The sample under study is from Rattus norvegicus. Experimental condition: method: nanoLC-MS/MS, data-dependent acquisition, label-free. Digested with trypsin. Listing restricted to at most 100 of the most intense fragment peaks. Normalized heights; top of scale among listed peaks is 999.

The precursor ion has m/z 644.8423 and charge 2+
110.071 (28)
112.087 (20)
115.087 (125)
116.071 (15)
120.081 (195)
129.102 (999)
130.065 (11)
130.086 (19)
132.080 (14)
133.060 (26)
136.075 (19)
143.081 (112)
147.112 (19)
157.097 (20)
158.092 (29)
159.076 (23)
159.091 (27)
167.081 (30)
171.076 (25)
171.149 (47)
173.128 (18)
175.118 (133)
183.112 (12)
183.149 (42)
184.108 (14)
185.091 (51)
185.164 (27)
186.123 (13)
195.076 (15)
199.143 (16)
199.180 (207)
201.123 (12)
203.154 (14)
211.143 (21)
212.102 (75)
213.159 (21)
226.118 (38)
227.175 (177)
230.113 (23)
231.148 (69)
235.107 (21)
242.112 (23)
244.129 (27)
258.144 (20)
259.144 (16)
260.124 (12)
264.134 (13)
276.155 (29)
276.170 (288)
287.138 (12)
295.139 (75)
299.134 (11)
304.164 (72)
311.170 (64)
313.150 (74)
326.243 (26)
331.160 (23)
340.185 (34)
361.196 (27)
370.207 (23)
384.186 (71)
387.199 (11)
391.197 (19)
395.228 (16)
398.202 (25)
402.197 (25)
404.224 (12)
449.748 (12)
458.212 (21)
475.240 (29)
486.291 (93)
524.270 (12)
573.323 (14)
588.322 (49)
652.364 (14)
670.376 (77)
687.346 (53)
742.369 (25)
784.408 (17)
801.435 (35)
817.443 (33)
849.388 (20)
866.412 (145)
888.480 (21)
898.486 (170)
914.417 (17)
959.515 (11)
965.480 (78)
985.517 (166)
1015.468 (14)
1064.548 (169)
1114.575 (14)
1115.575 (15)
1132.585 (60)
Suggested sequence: [Carbamidomethyl]-VFSPNVLNWR (90%)
PTMs: carbamidomethylation on the N-terminus
Elemental formula: C60H89N17O15
Precursor mass error: -1.8 ppm
Bonds covered: 8 of 9
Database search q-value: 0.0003
Source protein: C-reactive protein (Crp, P48199)
Taxon: Rattus norvegicus
Order not fixed by the main ion series: N5-V6
Peaks accounted for: {"immonium R-NH3": 112.09, "immonium F": 120.08, "a1": 129.10, "b1": 157.10, "y1-NH3": 158.09, "immonium W": 159.09, "SP-H2O internal": 167.08, "y1": 175.12, "PN-CO internal": 184.11, "SP internal": 185.09, "VL-CO internal": 185.16, "PN internal": 212.10, "VL internal": 213.16, "FS internal": 235.11, "a2": 276.17, "SPN internal": 299.13, "b2": 304.16, "PNV internal": 311.17, "y2": 361.20, "b3": 391.20, "SPNV internal": 398.20, "y7(2+)": 449.75, "y3-NH3": 458.21, "y3": 475.24, "y4": 588.32, "y6-NH3": 784.41, "y6": 801.44, "y7": 898.49, "y8": 985.52, "y9": 1132.59}